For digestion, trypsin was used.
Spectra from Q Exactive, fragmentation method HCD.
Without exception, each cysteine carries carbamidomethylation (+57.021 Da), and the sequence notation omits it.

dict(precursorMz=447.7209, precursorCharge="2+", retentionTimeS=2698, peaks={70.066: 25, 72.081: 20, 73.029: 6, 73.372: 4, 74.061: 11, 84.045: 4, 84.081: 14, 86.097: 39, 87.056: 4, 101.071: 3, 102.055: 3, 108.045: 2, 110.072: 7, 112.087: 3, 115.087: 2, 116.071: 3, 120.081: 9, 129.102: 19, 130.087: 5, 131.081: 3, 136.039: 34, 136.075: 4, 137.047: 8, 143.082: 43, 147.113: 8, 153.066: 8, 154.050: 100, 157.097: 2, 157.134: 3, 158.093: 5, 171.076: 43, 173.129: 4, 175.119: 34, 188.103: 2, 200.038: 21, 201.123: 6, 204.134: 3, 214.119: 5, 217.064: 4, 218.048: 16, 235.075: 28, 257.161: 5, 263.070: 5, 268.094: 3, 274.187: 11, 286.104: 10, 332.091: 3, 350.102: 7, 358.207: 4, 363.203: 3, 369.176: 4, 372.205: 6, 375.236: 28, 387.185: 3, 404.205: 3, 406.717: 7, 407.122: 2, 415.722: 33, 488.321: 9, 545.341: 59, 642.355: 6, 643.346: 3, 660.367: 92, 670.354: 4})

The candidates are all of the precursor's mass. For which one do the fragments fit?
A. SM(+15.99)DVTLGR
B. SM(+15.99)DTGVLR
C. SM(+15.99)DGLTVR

Answer: C

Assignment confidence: confident
Fragment ions: [(72.081, "imm(V)"), (74.061, "imm(T)"), (86.097, "imm(L/I)"), (112.087, "imm(R-NH3)"), (158.093, "y1-NH3"), (171.076, "b2-CH4SO"), (173.129, "internal TV-CO"), (175.119, "y1"), (201.123, "internal TV"), (217.064, "b2-H2O"), (235.075, "b2"), (257.161, "y2-NH3"), (263.070, "internal M(+15.99)D"), (274.187, "y2"), (286.104, "b3-CH4SO"), (332.091, "b3-H2O"), (350.102, "b3"), (358.207, "y3-NH3"), (372.205, "y7-CH4SO(2+)"), (375.236, "y3"), (387.185, "internal DGLT"), (404.205, "y7(2+)"), (407.122, "b4"), (415.722, "precursor-CH4SO(2+)"), (488.321, "y4"), (545.341, "y5"), (642.355, "y6-H2O"), (643.346, "y6-NH3"), (660.367, "y6")]